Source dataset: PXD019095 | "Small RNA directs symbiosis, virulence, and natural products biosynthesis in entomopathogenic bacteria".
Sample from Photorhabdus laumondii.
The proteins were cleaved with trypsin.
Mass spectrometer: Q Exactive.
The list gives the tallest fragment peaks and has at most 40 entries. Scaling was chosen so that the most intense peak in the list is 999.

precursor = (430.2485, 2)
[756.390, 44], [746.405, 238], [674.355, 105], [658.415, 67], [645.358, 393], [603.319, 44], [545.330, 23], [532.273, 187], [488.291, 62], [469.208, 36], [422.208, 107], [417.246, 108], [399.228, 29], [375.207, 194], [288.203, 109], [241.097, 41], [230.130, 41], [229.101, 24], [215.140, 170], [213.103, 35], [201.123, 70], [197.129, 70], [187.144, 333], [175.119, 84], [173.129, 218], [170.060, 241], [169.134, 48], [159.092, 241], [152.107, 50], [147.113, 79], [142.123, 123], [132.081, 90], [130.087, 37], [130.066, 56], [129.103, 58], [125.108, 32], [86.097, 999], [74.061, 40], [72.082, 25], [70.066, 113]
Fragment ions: 175.119 is y1 | 288.203 is y2 | 417.246 is y3 | 532.273 is y4 | 645.358 is y5 | 746.405 is y6 | 215.140 is b2 | 197.129 is b2-18 | 187.144 is a2 | 74.061 is immonium T | 86.097 is immonium L/I
Candidates, best first: {"LTLDELR": "99%"}
Elemental formula: C37H66N10O13 | Precursor mass error: +1.6 ppm | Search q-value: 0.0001 | Neutral mass: 858.482 Da | Residues the ladder does not order: none
Another precursor seems to contribute: WADLPMK [z=2] - 147.113 is y1 | 375.207 is y3 | 488.291 is y4 | 603.319 is y5 | 674.355 is y6